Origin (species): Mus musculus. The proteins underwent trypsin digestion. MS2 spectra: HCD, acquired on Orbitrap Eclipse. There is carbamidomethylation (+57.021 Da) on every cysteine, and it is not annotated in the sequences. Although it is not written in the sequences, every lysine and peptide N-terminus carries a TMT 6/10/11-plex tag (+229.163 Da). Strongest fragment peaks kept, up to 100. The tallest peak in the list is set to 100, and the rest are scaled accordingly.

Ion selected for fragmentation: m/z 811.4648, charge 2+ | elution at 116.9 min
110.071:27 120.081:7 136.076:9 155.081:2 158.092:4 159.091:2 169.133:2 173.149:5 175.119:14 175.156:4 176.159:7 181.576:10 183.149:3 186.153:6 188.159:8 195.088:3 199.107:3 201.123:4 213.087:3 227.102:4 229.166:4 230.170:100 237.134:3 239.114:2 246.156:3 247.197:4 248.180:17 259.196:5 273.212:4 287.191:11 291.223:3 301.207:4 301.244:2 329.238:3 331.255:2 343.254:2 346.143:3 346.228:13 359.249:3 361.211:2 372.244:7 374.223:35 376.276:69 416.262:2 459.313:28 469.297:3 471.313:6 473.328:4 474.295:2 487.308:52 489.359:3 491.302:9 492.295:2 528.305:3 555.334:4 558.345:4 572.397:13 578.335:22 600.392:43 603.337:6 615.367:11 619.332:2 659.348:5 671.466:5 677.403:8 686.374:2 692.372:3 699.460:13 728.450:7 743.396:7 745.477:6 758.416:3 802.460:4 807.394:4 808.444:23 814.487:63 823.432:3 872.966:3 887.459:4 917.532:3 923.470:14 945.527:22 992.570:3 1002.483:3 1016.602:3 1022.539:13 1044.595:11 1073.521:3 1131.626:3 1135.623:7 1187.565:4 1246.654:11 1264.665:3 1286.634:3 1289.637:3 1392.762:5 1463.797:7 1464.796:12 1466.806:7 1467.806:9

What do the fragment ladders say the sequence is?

Precursor at m/z 811.4648 and 2+, hence neutral mass 1620.915 Da.

Stepping through the y ions from the C-terminus, beginning from water plus a proton (19.018):
y1 376.276: +357.258 = K(+229.16)
y2 491.302: +115.026 = D
y3 578.335: +87.033 = S
y4 677.403: +99.068 = V
y5 808.444: +131.041 = M
y6 923.470: +115.026 = D
y7 1022.539: +99.069 = V
y8 1135.623: +113.084 = L/I
Taking the last y ion from MH+ leaves 486.30 = a gap that fits A + W, or R + T, after taking off the terminal +229.16 (order open)

The b series is read from the N-terminus and starts from a proton (1.007):
b1 287.191: +286.184 = G with the terminal +229.16
b2 374.223: +87.032 = S
b3 487.308: +113.085 = L/I
b4 600.392: +113.084 = L/I
b5 699.460: +99.068 = V
b6 814.487: +115.027 = D
b7 945.527: +131.040 = M
b8 1044.595: +99.068 = V
b9 1131.626: +87.031 = S
b10 1246.654: +115.028 = D
Subtract the last b ion from the whole peptide (MH+, less water): 357.26 = K(+229.16)

The peptide in the match is GSLIVDMVSDK, at 1620.916 Da by calculation. The mass differences alone cannot distinguish L from I.

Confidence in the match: 0.99
What each peak is: 201.123 [int(SL)] | 230.170 [tag ion] | 259.196 [a1] | 287.191 [b1] | 346.143 [int(VDM)] | 346.228 [a2] | 359.249 [y1-17] | 374.223 [b2] | 376.276 [y1] | 459.313 [a3] | 469.297 [b3-18] | 487.308 [b3] | 491.302 [y2] | 572.397 [a4] | 578.335 [y3] | 600.392 [b4] | 671.466 [a5] | 677.403 [y4] | 699.460 [b5] | 802.460 [prec-18^2+] | 808.444 [y5] | 814.487 [b6] | 917.532 [a7] | 923.470 [y6] | 945.527 [b7] | 1016.602 [a8] | 1022.539 [y7] | 1044.595 [b8] | 1131.626 [b9] | 1135.623 [y8] | 1246.654 [b10]